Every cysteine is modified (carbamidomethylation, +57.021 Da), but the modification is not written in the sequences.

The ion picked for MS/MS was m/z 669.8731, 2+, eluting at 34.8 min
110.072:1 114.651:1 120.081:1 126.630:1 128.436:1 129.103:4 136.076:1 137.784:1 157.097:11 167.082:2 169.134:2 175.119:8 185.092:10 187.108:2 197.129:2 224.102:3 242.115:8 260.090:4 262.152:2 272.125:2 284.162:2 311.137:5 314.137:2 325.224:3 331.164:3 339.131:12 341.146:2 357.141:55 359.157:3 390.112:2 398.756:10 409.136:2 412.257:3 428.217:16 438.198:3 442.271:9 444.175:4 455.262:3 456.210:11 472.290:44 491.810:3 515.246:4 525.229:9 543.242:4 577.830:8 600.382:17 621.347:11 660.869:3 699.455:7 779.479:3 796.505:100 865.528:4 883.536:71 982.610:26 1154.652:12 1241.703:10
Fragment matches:
- y1 +R, 175.119
- y2 +S, 262.152
- y4 +PL, 472.290
- y5 +K, 600.382
- y6 +V, 699.455
- y7 +P, 796.505
- y7^2+, 398.756
- y8 +S, 883.536
- y8^2+, 442.271
- y9 +V, 982.610
- y9^2+, 491.810
- y11 +GD, 1154.652
- y11^2+, 577.830
- y12^2+ +S, 621.347
- b2 +PS, 185.092
- b3 +G, 242.115
- b4 +D, 357.141
- b5 +V, 456.210
- b6 +S, 543.242
- y4-NH3, 455.262
- y7-NH3, 779.479
- y8-H2O, 865.528
- b2-H2O, 167.082
- b3-H2O, 224.102
- b4-H2O, 339.131
- b5-H2O, 438.198
- b6-H2O, 525.229
- a2, 157.097
- a5, 428.217
- a6, 515.246
- parent-H2O^2+, 660.869
- PV-CO internal, 169.134
- VS internal, 187.108
- PV internal, 197.129
- SGD internal, 260.090
- GDV internal, 272.125
- VSP internal, 284.162
- PVK internal, 325.224
- SGDV internal, 359.157
- SPVK internal, 412.257
Sequence: PSGDVSPVKPLSR
Confidence in the match: 0.99
Mods: none | Share of listed intensity explained: 92% | Bond coverage: 11 of 12 | From protein: Microprocessor complex subunit DGCR8 (DGCR8, Q8WYQ5) | Species: Homo sapiens | Neutral mass: 1337.732 Da | Residues whose order the peaks leave open: P10-L11

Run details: Source organism: Homo sapiens. Precursors were fragmented using HCD.